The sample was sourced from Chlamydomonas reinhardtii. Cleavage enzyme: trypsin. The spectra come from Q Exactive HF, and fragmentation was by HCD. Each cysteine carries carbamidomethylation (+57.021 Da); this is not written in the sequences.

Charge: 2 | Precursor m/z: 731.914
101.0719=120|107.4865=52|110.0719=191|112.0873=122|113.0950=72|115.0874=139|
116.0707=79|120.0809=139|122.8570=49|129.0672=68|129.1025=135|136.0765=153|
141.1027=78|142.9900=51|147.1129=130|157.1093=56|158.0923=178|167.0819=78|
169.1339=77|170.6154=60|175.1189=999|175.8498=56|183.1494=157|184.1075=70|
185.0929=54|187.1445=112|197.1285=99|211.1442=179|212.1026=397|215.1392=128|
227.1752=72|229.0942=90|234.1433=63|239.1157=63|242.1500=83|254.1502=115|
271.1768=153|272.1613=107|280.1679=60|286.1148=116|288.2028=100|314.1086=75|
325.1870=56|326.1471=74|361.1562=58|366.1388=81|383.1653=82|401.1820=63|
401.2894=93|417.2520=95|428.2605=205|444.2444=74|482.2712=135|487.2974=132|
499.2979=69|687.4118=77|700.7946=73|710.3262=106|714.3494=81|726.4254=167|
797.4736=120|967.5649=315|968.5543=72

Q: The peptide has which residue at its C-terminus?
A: That is arginine (R).

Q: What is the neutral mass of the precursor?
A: Mass (neutral) 1461.813 Da, computed as (m/z − 1.00728) × 2.

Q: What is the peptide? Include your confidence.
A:
#1 PNNGIGLAGVAPNLR, probability 0.99

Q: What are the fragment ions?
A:
112.09  imm R-NH3
157.11  y1-H2O
158.09  y1-NH3
175.12  y1
184.11  a2
212.10  b2
242.15  internal-GLA
271.18  y2-NH3
286.11  internal-NNG
288.20  y2
325.19  internal-PNL
326.15  b3
366.14  b4-NH3
383.17  b4
482.27  y4-NH3
499.30  y4
726.43  y7
967.56  y10

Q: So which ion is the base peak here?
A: Ion: y1. m/z: 175.1189. Corresponds to the last residue (R), charge 1+.

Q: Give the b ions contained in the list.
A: b2, b3 and b4.

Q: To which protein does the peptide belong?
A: Subtilase-like serine protease (VLE, A9ZNH0), residues 308 to 322.

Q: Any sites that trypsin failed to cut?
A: It has none.